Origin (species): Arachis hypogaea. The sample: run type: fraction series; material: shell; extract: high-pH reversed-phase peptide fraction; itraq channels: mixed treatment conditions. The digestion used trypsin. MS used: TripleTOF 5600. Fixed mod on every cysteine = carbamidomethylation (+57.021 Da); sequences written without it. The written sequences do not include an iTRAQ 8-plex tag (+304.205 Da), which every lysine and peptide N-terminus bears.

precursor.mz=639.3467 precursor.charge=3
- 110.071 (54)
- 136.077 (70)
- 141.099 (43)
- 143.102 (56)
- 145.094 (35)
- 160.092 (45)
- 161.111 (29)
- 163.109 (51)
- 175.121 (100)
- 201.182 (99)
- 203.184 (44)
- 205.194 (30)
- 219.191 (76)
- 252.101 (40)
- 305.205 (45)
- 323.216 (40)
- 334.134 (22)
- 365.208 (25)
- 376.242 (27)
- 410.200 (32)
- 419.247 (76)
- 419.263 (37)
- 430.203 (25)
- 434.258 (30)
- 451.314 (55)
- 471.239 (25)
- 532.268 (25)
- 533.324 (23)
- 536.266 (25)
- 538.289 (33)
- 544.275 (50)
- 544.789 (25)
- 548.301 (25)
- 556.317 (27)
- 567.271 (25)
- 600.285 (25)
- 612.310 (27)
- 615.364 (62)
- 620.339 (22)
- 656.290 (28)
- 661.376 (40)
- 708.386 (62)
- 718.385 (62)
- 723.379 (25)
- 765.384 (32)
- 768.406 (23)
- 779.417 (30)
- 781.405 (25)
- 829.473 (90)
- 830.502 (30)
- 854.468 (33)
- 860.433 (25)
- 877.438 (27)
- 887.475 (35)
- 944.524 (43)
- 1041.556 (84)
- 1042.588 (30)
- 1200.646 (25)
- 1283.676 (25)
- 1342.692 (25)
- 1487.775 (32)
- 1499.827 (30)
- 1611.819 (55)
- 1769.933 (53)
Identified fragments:
175.121,y_1 +R
615.364,y_6
829.473,y_8 +LT
944.524,y_9 +D
1041.556,y_10 +P
419.263,b_1 +N
556.317,b_2 +H
544.275,b_6 2+
1200.646,b_7 +L
708.386,b_9 2+ +TN
779.417,b_11 2+ +AA
1283.676,b_8-H2O
110.071,H immonium
136.077,Y immonium
Match: NHYRPDLTNAALAR
Posterior probability: 99%
Modified residues: only the fixed ones | Explained intensity: 29% | Bonds covered: 10 of 13 | Observed mass: 1915.018 Da